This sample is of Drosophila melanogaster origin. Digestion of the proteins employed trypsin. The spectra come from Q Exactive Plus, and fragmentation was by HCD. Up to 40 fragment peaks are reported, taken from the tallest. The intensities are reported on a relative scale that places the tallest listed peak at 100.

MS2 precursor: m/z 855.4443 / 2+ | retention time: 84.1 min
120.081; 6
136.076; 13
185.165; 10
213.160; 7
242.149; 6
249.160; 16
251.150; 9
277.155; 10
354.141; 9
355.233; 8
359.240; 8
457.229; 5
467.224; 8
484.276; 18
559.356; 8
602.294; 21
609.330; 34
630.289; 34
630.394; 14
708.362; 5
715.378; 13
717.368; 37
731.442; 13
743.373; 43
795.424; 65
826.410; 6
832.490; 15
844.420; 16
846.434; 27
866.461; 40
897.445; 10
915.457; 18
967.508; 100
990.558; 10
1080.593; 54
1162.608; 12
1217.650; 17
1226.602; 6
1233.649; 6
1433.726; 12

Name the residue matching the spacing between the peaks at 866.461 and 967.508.
For a gap of 101.047, the match is threonine (T), with residue mass 101.048.

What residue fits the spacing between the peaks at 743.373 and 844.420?
The spacing comes out at 101.047. That corresponds to threonine (T), residue mass 101.048.

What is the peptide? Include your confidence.
YISEHLTAPVDELGR(+10) [99%]

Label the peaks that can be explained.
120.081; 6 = ?
136.076; 13 = imm Y
185.165; 10 = ?
213.160; 7 = ?
242.149; 6 = y2
249.160; 16 = a2
251.150; 9 = HL internal
277.155; 10 = b2
354.141; 9 = SEH internal
355.233; 8 = y3
359.240; 8 = ?
457.229; 5 = VDEL internal
467.224; 8 = ISEH internal
484.276; 18 = y4
559.356; 8 = ?
602.294; 21 = a5
609.330; 34 = y11²⁺
630.289; 34 = b5
630.394; 14 = ?
708.362; 5 = y13-H2O²⁺
715.378; 13 = a6
717.368; 37 = y13²⁺
731.442; 13 = ?
743.373; 43 = b6
795.424; 65 = y7
826.410; 6 = b7-H2O
832.490; 15 = ?
844.420; 16 = b7
846.434; 27 = prec-H2O²⁺
866.461; 40 = y8
897.445; 10 = b8-H2O
915.457; 18 = b8
967.508; 100 = y9
990.558; 10 = ?
1080.593; 54 = y10
1162.608; 12 = ?
1217.650; 17 = y11
1226.602; 6 = b11
1233.649; 6 = ?
1433.726; 12 = y13